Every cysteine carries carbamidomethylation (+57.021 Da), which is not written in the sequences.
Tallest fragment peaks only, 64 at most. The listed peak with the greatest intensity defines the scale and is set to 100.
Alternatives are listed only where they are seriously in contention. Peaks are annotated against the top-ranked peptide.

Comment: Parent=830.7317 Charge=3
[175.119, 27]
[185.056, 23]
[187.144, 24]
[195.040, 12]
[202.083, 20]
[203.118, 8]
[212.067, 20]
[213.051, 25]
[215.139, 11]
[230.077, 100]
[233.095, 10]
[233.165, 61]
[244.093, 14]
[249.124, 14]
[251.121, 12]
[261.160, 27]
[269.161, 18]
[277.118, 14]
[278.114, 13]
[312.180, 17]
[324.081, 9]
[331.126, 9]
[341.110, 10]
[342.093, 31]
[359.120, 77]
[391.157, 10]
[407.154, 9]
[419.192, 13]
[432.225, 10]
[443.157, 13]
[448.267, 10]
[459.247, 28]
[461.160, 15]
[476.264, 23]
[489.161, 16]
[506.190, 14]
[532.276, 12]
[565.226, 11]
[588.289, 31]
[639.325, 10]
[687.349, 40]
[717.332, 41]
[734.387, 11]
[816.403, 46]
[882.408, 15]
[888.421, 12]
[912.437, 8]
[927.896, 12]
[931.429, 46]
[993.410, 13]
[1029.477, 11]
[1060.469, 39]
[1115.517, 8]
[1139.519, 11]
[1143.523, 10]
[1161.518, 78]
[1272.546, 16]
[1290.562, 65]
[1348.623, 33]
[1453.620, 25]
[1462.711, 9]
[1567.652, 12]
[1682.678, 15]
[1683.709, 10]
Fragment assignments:
mz,ion
233.165,a2
261.160,b2
269.161,y2
432.225,y3
687.349,y6
888.421,y8
912.437,y17^2
1029.477,b9
1115.517,y20^2
1348.623,y12
Plausible peptides:
1. LFENYGPAHLPEYASNPSAYIH (90%)
Modified residues: none
Precursor mass error: +3.2 ppm
Intensity explained: 16%
Cleavages seen: 8 of 21
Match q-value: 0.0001
Measured neutral mass: 2489.173 Da
Order not fixed by the main ion series: L1-F2, E3-Y5, G6-H9, P11-A14, S15-N16, P17-A19, I21-H22
Probably mixed in: DNEFMTADNYETEDVEEFHR (3+), giving y1 175.119, b2 230.077, y2 312.180, b3 359.120, y3 459.247, b4 506.190, y4 588.289, y5 717.332, y6 816.403, y7 931.429, y8 1060.469, y9 1161.518, y10 1290.562, y11 1453.620

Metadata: The proteins were cleaved with trypsin. Fragmentation type: HCD.